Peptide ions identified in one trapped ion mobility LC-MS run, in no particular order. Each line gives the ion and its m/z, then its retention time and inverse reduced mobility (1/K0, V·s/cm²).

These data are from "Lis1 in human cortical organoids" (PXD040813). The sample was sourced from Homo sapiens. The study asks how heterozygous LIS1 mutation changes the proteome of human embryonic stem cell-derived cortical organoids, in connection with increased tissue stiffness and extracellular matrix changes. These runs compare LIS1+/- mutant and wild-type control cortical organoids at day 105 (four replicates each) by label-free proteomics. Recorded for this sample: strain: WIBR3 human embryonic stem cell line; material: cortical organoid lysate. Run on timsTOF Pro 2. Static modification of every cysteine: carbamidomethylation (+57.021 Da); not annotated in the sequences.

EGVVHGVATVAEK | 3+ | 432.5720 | 19.8 min | 0.780
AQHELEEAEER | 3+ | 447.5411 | 9.2 min | 0.736
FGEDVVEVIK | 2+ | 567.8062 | 52.5 min | 0.829
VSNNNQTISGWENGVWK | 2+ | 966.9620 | 52.8 min | 1.080
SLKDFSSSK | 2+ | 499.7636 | 8.8 min | 0.817
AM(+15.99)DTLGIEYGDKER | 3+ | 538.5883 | 28.0 min | 0.834
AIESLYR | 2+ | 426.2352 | 21.9 min | 0.723
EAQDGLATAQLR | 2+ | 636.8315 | 28.3 min | 0.903
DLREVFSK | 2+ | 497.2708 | 32.5 min | 0.793
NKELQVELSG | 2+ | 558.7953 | 31.1 min | 0.852
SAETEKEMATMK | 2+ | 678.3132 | 10.8 min | 0.939
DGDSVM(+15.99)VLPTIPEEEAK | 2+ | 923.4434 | 57.1 min | 1.072
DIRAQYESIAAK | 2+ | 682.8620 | 33.1 min | 0.929
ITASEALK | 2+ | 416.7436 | 15.8 min | 0.761
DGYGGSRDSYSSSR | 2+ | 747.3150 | 7.9 min | 0.945
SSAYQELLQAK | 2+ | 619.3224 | 41.2 min | 0.894
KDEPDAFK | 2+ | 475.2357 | 6.8 min | 0.784
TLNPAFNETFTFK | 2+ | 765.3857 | 60.1 min | 0.976
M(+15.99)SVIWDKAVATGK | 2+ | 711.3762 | 33.1 min | 0.978
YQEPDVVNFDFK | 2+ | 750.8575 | 58.4 min | 0.970
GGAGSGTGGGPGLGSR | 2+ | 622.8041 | 9.6 min | 0.870
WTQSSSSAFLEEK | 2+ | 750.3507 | 38.1 min | 0.968
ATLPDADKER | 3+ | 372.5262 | 9.5 min | 0.683
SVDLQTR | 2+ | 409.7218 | 10.6 min | 0.729
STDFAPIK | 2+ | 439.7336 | 25.9 min | 0.722
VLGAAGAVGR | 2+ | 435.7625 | 17.1 min | 0.777
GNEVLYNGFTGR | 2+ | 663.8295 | 40.6 min | 0.944
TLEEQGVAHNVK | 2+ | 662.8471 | 11.8 min | 0.961
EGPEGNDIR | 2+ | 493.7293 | 8.7 min | 0.783
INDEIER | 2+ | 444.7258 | 11.9 min | 0.745
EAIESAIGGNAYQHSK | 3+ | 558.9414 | 26.1 min | 0.797
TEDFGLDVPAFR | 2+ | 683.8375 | 64.4 min | 0.912
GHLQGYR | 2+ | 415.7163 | 3.4 min | 0.734